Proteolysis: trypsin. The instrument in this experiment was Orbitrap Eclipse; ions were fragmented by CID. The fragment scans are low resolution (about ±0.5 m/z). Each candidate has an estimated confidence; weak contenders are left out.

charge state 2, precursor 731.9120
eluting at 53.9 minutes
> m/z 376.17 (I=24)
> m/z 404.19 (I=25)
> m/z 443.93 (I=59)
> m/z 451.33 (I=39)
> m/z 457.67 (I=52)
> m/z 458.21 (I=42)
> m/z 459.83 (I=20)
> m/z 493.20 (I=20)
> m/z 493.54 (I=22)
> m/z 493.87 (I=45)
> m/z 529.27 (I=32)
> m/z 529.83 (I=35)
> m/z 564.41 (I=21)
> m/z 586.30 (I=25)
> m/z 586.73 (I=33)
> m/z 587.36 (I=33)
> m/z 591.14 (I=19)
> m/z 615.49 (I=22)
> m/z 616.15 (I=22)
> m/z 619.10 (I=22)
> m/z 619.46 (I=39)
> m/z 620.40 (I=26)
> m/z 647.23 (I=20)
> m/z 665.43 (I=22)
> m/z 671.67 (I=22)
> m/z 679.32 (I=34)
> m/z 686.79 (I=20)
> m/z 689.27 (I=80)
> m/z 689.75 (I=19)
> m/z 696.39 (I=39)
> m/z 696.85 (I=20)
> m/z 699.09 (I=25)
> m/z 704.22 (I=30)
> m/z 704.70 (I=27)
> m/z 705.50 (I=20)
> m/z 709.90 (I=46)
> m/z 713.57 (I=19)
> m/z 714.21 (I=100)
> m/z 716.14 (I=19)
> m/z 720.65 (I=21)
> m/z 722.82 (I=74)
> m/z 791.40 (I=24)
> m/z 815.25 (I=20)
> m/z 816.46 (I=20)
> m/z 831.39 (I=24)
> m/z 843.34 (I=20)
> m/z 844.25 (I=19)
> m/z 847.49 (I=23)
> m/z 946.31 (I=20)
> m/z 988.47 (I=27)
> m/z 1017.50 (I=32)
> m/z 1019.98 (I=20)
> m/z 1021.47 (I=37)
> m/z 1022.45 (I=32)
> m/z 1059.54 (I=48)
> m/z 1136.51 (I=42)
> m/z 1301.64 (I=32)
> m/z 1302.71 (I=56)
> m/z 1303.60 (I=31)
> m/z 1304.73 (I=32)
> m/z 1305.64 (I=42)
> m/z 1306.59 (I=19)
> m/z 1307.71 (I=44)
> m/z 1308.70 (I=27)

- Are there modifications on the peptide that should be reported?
  Yes, it bears a TMTpro tag on the N-terminus.

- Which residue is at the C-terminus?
  Arginine [R].

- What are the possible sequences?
  (tmtpro)-VATAAEAEQLR, high, 90%

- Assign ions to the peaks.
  {"y5+": 616.15, "y7+": 816.46, "y9+": 988.47, "y10+": 1059.54, "b1+": 404.19, "b4+": 647.23, "b6+": 847.49, "a1+": 376.17, "precursor-H2O++": 722.82}